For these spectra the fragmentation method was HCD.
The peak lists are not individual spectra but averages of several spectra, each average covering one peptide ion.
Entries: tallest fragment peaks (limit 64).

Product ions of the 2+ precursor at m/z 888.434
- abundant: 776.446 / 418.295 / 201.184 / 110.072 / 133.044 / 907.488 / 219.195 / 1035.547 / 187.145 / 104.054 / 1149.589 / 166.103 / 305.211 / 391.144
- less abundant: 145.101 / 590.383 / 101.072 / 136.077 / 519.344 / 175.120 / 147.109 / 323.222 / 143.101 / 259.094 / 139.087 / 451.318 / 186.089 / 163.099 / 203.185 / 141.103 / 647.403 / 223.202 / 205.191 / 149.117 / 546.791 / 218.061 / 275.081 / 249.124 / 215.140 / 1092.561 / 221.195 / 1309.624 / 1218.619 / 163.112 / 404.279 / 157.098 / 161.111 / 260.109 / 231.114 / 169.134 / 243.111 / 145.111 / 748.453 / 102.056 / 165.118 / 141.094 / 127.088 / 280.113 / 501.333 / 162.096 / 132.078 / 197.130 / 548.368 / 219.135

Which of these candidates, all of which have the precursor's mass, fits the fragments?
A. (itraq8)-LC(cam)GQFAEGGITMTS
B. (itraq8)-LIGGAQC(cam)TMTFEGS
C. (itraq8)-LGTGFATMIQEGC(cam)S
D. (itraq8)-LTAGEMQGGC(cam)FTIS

Result: D, (itraq8)-LTAGEMQGGC(cam)FTIS.

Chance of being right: 99%
Fragment ions: imm(Q) (101.072), imm(E) (102.056), imm(M) (104.054), imm(C(cam)) (133.044), y2 (219.135), internal QGG (243.111), internal GGC(cam) (275.081), tag ion (305.211), b1 (418.295), b2-18 (501.333), b2 (519.344), b3 (590.383), b4 (647.403), a5 (748.453), b5 (776.446), b6 (907.488), b7 (1035.547), b8 (1092.561), b9 (1149.589), b10 (1309.624)